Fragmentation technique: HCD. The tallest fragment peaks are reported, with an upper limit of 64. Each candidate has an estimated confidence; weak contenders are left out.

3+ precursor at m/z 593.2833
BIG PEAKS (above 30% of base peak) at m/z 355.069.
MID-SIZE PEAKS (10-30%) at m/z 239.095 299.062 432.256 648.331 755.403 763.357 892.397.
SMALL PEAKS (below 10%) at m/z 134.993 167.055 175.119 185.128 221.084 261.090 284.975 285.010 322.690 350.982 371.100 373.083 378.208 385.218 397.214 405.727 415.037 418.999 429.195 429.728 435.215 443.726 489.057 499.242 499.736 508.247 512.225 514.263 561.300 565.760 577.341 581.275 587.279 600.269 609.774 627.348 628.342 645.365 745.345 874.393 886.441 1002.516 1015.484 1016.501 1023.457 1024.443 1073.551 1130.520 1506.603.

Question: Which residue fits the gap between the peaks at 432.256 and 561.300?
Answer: Delta = 129.044; match: glutamate (E) (residue mass 129.043).

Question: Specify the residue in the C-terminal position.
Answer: Arginine (R)

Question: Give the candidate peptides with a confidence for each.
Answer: LDRLEQMEDSEGTVR
Posterior probability: 99%

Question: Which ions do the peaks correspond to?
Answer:
- 763.357: y(7)
- 432.256: y(4)
- 755.403: b(6)
- 892.397: y(8)
- 648.331: y(6)
- 561.300: y(5)
- 378.208: b(6)²⁺
- 627.348: b(5)
- 886.441: b(7)
- 874.393: y(8)-H2O
- 508.247: b(8)²⁺
- 587.279: parent-H2O³⁺
- 565.760: b(9)²⁺
- 1015.484: b(8)
- 745.345: y(7)-H2O
- 175.119: y(1)
- 443.726: b(7)²⁺
- 499.736: b(8)-NH3²⁺
- 512.225: y(9)²⁺
- 600.269: b(10)-H2O²⁺
- 499.242: b(8)-H2O²⁺
- 435.215: b(7)-NH3²⁺
- 261.090: int ME
- 385.218: b(3)
- 514.263: int DRLE
- 1130.520: b(9)

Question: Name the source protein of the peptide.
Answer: Liprin-beta-1 (PPFIBP1, Q86W92), residues 956 to 970.